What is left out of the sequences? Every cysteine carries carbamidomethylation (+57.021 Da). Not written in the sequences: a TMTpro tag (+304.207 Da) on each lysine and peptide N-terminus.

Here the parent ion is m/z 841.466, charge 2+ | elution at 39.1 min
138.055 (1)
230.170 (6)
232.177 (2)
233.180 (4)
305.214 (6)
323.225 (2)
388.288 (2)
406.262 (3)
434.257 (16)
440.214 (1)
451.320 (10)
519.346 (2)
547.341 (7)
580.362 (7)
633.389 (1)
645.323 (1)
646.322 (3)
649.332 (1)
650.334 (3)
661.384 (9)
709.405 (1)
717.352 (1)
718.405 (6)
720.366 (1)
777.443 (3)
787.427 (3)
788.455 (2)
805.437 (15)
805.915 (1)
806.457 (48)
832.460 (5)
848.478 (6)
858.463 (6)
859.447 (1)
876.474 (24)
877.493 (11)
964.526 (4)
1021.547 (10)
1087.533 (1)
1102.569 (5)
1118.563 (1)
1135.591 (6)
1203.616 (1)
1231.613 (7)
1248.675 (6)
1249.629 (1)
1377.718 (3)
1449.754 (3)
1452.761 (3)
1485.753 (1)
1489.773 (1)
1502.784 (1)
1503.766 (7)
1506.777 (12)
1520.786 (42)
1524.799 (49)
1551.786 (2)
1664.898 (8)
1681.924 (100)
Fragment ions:
mz,ion
305.214,whole tag
406.262,a1
434.257,b1
451.320,y1
519.346,a2
547.341,b2
580.362,y2
633.389,a3
661.384,b3
709.405,y3
718.405,b4
777.443,a5
787.427,b5-H2O
805.437,b5
806.457,y4
832.460,precursor-H2O²⁺
848.478,a6
858.463,b6-H2O
859.447,b6-NH3
876.474,b6
877.493,y5
964.526,y6
1021.547,y7
1102.569,b8
1118.563,y8-NH3
1135.591,y8
1203.616,a9
1231.613,b9
1248.675,y9
1681.924,precursor
Best hit: ELNGSAPEEK
Est. probability: 0.99
Molecular formula: C60[13C]14H122N14[15N]4O25
Cleavages seen: 9 of 9
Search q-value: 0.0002
Residues whose order the peaks leave open: none

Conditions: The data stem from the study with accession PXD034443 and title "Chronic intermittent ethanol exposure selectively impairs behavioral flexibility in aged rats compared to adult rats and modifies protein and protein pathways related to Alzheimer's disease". The specimen is from Rattus norvegicus. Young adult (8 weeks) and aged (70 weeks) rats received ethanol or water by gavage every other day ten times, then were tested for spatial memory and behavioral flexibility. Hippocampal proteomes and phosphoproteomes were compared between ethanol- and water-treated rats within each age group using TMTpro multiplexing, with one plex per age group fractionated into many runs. Sample details: material: hippocampus; time: aged (70 weeks old at start); tmt mix: ethanol gavage and water gavage rats; fraction: 16. The enzyme used for digestion was trypsin. The data come from Q Exactive HF.